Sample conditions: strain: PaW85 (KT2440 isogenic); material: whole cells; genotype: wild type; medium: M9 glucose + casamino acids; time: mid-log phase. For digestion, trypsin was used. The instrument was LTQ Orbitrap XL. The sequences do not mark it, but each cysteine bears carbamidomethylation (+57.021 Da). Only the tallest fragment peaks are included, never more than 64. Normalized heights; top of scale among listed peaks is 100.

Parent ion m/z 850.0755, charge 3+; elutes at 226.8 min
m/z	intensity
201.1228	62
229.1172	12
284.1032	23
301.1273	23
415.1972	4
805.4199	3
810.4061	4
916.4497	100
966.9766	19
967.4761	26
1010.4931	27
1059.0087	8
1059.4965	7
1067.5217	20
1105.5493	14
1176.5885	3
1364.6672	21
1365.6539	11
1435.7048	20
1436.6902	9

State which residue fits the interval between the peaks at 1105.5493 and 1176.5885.
The spacing comes out at 71.0392. That corresponds to alanine (A), residue mass 71.0371.

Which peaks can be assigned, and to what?
| m/z | ion |
|---|---|
| 805.42 | y7 |
| 1105.55 | y9 |
| 1176.59 | y10 |
| 1364.67 | y12 |
| 1435.70 | y13 |
| 810.41 | y15 2+ |
| 916.45 | y17 2+ |
| 966.98 | y18 2+ |
| 1010.49 | y19 2+ |
| 1067.52 | y20 2+ |
| 229.12 | b2 |
| 415.20 | b3 |
| 1059.01 | y20-NH3 2+ |
| 201.12 | a2 |
| 301.13 | internal WN |
| 967.48 | y18 2+ isotope |

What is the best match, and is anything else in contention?
DIWNSTPDALASTAHYLQSSGWK [confident, 99%]

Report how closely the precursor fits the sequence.
The calculated value is m/z 850.0749, and the resulting error is +0.6 ppm.

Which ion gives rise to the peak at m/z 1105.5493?
The identity of the m/z 1105.5493 peak is y9: the last 9 residues (HYLQSSGWK), charge 1+.

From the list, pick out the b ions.
b2 and b3.